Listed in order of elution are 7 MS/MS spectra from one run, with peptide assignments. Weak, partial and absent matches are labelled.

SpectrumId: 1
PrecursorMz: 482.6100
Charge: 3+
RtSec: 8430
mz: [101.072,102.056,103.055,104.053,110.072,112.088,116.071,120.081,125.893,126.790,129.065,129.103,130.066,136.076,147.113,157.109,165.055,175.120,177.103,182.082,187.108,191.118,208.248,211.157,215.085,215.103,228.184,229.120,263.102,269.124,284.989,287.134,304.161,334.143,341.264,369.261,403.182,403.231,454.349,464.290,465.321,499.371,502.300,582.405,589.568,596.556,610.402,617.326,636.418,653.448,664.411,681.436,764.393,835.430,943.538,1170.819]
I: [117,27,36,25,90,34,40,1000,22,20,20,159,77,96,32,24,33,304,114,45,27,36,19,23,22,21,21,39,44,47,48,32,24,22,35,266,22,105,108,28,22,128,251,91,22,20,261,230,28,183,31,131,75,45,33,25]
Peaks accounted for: y1 +R = 175.120 | y2 +E = 304.161 | y3 +V = 403.231 | y4 +V = 502.300 | y5 +D = 617.326 | y6 +F = 764.393 | y7 +A = 835.430 | b3 +RVL = 369.261 | b5 +LQ = 610.402 | b6 +A = 681.436 | b8 +FD = 943.538 | y1-H2O = 157.109 | y2-NH3 = 287.134 | b4-NH3 = 465.321 | b6-NH3 = 664.411 | a2 = 228.184 | a3 = 341.264 | a5 = 582.405 | a6 = 653.448 | internal DV-CO = 187.108 | internal DV = 215.103 | internal VE = 229.120 | internal FD = 263.102 | imm Q = 101.072 | imm E = 102.056 | imm R-NH3 = 112.088 | imm F = 120.081
Proposed sequence: RVLLQAFDVVER with an M+1 precursor
Confidence: fairly confident, 90%
Close rivals: n/a
Matched intensity: 71%
Bonds covered: 8 of 11
Source protein: TGF-beta-activated kinase 1 and MAP3K7-binding protein 1 (TAB1, Q15750)
Residues: 104-115

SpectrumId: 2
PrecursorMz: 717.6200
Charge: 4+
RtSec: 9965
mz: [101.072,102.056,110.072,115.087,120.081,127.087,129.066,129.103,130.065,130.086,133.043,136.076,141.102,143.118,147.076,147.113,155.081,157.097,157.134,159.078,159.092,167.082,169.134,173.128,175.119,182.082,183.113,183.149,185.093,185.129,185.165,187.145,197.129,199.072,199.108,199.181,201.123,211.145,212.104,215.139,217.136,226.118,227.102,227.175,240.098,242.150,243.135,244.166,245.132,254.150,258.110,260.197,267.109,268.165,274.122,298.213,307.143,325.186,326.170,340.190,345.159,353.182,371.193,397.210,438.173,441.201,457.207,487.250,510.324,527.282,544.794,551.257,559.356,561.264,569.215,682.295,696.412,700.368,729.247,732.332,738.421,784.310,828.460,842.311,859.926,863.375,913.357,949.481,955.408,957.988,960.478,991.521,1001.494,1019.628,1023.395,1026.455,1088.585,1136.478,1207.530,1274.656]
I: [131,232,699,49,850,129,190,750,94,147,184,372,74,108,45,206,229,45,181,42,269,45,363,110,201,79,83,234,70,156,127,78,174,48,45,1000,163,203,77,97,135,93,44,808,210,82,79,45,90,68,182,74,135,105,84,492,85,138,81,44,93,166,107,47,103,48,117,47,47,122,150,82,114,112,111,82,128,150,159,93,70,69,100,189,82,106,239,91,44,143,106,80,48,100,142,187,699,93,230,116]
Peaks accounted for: y1 +K = 147.113 | y4 +PEN = 487.250 | y6 +GR = 700.368 | y7 +K = 828.460 | y8 +Y = 991.521 | y9 +P = 1088.585 | y9²⁺ = 544.794 | y10 +W = 1274.656 | y14²⁺ = 859.926 | y16²⁺ +PV = 957.988 | y17²⁺ +S = 1001.494 | b2 +EQ = 258.110 | b3 +I = 371.193 | b5 +VG = 527.282 | y1-H2O = 129.103 | y1-NH3 = 130.086 | y16-NH3²⁺ = 949.481 | b2-H2O = 240.098 | b3-H2O = 353.182 | a1 = 102.056 | internal VGP = 254.150 | internal GPL = 268.165 | internal PVE = 326.170 | internal GPLE = 397.210 | imm Q = 101.072 | imm Y = 136.076 | imm W = 159.092
Proposed sequence: EQIVGPLESPVEDSLWPYKGRPENK
Confidence: confident, 99%
Close rivals: n/a
Mass error: +0.3 ppm
Matched intensity: 30%
Bonds covered: 13 of 24
Source protein: Deoxynucleoside triphosphate triphosphohydrolase SAMHD1 (SAMHD1, Q9Y3Z3)
Residues: 270-294

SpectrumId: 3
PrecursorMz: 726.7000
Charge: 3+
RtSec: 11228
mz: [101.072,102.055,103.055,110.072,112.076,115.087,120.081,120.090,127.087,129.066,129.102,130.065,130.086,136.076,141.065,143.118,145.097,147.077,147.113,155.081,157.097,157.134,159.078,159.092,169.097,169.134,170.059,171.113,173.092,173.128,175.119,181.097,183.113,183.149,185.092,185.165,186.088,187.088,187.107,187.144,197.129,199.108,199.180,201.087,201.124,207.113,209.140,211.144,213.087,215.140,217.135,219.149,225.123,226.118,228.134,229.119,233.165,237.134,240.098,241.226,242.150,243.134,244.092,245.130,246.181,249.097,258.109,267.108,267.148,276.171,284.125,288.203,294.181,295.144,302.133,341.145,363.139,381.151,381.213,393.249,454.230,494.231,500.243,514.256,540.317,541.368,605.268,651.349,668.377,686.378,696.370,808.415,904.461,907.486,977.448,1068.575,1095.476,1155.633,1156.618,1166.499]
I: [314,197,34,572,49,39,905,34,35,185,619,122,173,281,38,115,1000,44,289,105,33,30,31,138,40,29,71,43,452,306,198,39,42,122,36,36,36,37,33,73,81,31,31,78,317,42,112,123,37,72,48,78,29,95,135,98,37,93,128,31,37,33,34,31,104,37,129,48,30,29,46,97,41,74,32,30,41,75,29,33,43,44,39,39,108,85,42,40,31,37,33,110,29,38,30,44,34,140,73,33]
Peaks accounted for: y1 +K = 147.113 | y2 +V = 246.181 | y3 +F = 393.249 | y3²⁺ = 197.129 | y4 +F = 540.317 | y5 +Q = 668.377 | y9 = 1068.575 | y12²⁺ +HVS = 696.370 | b2 +TA = 173.092 | b3 +E = 302.133 | y1-H2O = 129.102 | y1-NH3 = 130.086 | y5-NH3 = 651.349 | b2-H2O = 155.081 | b3-H2O = 284.125 | a2 = 145.097 | imm Q = 101.072 | imm E = 102.055 | imm H = 110.072 | imm F = 120.081
Proposed sequence: TAEQIN[Deamidated]EHVSGPFVQFFVK
Confidence: tentative, 60%
Close rivals: TAEQ[Deamidated]INEHVSGPFVQFFVK [doubtful, 35%]
The peaks do not settle the modification site.
Source protein: DENN domain-containing protein 2D (DENND2D, Q9H6A0)
Residues: 367-385

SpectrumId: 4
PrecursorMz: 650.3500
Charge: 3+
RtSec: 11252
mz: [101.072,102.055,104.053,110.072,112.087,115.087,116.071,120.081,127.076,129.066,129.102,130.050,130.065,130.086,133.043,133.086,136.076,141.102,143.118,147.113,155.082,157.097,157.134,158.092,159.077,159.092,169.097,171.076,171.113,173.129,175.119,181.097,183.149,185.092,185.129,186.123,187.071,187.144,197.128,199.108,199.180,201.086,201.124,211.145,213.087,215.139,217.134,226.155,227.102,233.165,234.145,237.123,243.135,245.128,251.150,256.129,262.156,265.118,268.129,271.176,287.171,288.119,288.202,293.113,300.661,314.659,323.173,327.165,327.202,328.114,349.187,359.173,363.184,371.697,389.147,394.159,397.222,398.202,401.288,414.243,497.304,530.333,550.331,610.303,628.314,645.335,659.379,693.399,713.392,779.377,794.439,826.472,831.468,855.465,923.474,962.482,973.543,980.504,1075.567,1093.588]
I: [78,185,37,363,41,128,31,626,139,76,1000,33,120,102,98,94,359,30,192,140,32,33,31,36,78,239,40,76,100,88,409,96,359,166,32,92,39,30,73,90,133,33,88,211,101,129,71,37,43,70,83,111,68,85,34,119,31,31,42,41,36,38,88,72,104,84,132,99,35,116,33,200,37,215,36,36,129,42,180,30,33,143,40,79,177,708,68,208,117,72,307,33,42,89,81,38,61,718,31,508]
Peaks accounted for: y1 +R = 175.119 | y2 +I = 288.202 | y3 +L = 401.288 | y4 +E = 530.333 | y5 +Y = 693.399 | y6 +T = 794.439 | y7 +E = 923.474 | y8 +G = 980.504 | y9 +L = 1093.588 | b2 +TG = 159.077 | b3 +K = 287.171 | b6 +PFN = 645.335 | b6²⁺ = 323.173 | b7²⁺ +P = 371.697 | b8 +L = 855.465 | y1-NH3 = 158.092 | y2-NH3 = 271.176 | y8-H2O = 962.482 | y9-H2O = 1075.567 | b6-NH3 = 628.314 | b6-NH3²⁺ = 314.659 | b7-NH3²⁺ = 363.184 | internal LG-CO = 143.118 | internal LG = 171.113 | internal PL-CO = 183.149 | internal GK = 186.123 | internal GE = 187.071 | internal PL = 211.145 | internal EL-CO = 215.139 | internal PF-CO = 217.134 | internal KP = 226.155 | internal TY-CO = 237.123 | internal EL = 243.135 | internal PF = 245.128 | internal TY = 265.118 | internal GET = 288.119 | internal YE = 293.113 | internal PFN = 359.173 | internal ETY = 394.159 | imm E = 102.055 | imm R-NH3 = 112.087 | imm F = 120.081 | imm Y = 136.076
Proposed sequence: TGKPFNPLLGETYELIR with an M+1 precursor
Confidence: fairly confident, 90%
Close rivals: n/a
Matched intensity: 58%
Bonds covered: 13 of 16
Source protein: Oxysterol-binding protein-related protein 2 (OSBPL2, Q9H1P3)
Residues: 148-164

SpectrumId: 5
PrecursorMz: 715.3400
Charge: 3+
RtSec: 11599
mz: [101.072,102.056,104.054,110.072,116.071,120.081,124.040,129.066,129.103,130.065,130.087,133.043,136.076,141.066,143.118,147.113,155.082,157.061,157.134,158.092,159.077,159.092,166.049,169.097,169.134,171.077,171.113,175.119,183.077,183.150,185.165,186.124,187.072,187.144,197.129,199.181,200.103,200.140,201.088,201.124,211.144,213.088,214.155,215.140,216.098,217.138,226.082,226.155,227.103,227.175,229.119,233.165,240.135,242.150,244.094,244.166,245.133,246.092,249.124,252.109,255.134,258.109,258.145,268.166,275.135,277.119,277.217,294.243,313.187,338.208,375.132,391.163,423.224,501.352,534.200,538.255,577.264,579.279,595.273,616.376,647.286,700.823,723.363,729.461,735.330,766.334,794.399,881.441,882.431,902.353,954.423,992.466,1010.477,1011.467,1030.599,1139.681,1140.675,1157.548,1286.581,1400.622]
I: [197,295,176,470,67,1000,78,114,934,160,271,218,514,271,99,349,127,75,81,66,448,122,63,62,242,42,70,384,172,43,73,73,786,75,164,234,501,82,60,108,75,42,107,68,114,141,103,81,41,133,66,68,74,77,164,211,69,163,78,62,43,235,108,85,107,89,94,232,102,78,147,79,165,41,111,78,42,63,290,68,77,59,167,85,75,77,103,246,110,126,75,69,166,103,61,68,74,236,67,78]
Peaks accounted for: y1 +K = 147.113 | y3 +FE = 423.224 | y4 +D = 538.255 | y5 +G = 595.273 | y6 +K = 723.363 | y7 +A = 794.399 | y8 +S = 881.441 | y9 +E = 1010.477 | y10 +F = 1157.548 | y10²⁺ = 579.279 | y11 +E = 1286.581 | y12 +N = 1400.622 | y12²⁺ = 700.823 | y13²⁺ +M = 766.334 | b2 +GE = 187.072 | b3 +A = 258.109 | y1-H2O = 129.103 | y1-NH3 = 130.087 | y2-H2O = 258.145 | y5-H2O = 577.264 | y9-H2O = 992.466 | a2 = 159.077 | internal AQL = 313.187 | internal MNE = 375.132 | internal NEF = 391.163 | imm Q = 101.072 | imm E = 102.056 | imm M = 104.054 | imm F = 120.081
Proposed sequence: GEAQLLMNEFESAKGDFEK with an M+1 precursor
Confidence: fairly confident, 90%
Close rivals: n/a
Matched intensity: 45%
Bonds covered: 14 of 18
Source protein: Peptidyl-prolyl cis-trans isomerase FKBP5 (FKBP5, Q13451)
Residues: 358-376

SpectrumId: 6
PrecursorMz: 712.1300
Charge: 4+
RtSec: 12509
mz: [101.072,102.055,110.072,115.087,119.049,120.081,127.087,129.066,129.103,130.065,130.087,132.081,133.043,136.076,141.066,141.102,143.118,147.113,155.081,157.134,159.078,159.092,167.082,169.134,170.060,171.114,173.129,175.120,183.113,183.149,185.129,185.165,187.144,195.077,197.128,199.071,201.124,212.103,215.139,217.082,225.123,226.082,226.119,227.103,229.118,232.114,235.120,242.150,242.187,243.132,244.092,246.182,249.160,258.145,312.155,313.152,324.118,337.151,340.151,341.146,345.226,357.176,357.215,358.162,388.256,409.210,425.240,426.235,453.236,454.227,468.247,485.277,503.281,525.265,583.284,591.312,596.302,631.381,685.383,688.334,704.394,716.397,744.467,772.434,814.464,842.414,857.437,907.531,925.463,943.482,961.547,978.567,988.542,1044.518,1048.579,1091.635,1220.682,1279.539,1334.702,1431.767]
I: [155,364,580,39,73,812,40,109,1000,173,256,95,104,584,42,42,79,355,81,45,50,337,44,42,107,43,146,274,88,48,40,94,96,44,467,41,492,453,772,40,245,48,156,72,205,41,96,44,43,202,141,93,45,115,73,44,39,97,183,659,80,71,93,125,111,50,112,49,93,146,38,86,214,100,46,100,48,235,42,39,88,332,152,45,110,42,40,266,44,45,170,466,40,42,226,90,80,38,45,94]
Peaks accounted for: y1 +K = 147.113 | y3 +LQ = 388.256 | y4 +D = 503.281 | y5 +K = 631.381 | y6 +L = 744.467 | y7 +Y = 907.531 | y8 +A = 978.567 | y9 +I = 1091.635 | y10 +E = 1220.682 | y12 +PN = 1431.767 | y12²⁺ = 716.397 | b2 +EL = 243.132 | b3 +D = 358.162 | b22³⁺ = 857.437 | y1-H2O = 129.103 | y1-NH3 = 130.087 | y2-NH3 = 258.145 | y4-H2O = 485.277 | y8-NH3 = 961.547 | b2-H2O = 225.123 | b3-H2O = 340.151 | b4-H2O = 453.236 | b16-NH3²⁺ = 925.463 | a1 = 102.055 | a2 = 215.139 | internal PNE = 341.146 | internal NEI = 357.176 | internal LKD = 357.215 | internal LPNE = 454.227 | internal PNEIA = 525.265 | internal PNEIAY = 688.334 | imm Q = 101.072 | imm Y = 136.076
Proposed sequence: ELDLEENKLESLPNEIAYLKDLQK with an M+1 precursor
Confidence: fairly confident, 90%
Close rivals: n/a
Matched intensity: 50%
Bonds covered: 13 of 23
Source protein: Leucine-rich repeat protein SHOC-2 (SHOC2, Q9UQ13)
Residues: 452-475

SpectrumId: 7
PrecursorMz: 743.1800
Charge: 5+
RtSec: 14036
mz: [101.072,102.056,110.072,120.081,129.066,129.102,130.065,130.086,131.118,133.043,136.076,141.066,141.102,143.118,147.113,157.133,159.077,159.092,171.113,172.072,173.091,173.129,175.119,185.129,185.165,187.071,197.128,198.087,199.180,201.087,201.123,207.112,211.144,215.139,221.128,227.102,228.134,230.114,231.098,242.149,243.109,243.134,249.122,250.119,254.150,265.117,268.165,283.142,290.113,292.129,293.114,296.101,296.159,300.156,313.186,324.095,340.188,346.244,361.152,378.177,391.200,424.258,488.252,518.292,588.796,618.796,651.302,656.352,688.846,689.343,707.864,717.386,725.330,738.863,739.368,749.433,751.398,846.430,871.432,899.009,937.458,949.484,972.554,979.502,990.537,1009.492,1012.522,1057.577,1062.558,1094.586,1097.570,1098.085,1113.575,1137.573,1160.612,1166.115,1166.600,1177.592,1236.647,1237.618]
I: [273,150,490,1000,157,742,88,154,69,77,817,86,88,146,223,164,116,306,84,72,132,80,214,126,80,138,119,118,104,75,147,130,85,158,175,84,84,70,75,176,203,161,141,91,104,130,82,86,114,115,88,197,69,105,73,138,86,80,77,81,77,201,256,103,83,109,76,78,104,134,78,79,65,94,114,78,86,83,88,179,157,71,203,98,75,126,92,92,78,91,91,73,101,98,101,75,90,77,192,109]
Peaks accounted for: y1 +K = 147.113 | y3 +KA = 346.244 | y5 +GD = 518.292 | y7 +AQ = 717.386 | y8 +E = 846.430 | y9 +Y = 1009.492 | y11 +VK = 1236.647 | y17²⁺ = 1012.522 | y20²⁺ +HAV = 1166.115 | b2 +AG = 129.066 | b3 +N = 243.109 | y1-H2O = 129.102 | y1-NH3 = 130.086 | y2-NH3 = 201.123 | a2 = 101.072 | p-H2O⁵⁺ = 739.368 | p³⁺ = 1237.618 | internal ALQ = 313.186 | internal VQY = 391.200 | imm E = 102.056 | imm H = 110.072 | imm F = 120.081 | imm Y = 136.076
Proposed sequence: AGNYEEALQLYQHAVQYFLHVVKYEAQGDKAK with an M+1 precursor
Confidence: fairly confident, 85%
Close rivals: n/a
Matched intensity: 39%
Bonds covered: 11 of 31
Source protein: Vacuolar protein sorting-associated protein 4B (VPS4B, O75351)
Residues: 24-55

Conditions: The material is from Homo sapiens. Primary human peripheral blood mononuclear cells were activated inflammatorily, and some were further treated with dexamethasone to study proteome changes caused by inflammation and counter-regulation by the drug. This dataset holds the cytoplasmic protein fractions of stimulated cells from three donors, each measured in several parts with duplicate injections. Sample conditions: material: peripheral blood mononuclear cells; treatment: inflammatory stimulation; extract: cytoplasmic protein fraction; method: Q Exactive, shotgun LC-MS/MS. The digestion used trypsin. Frag. method: HCD.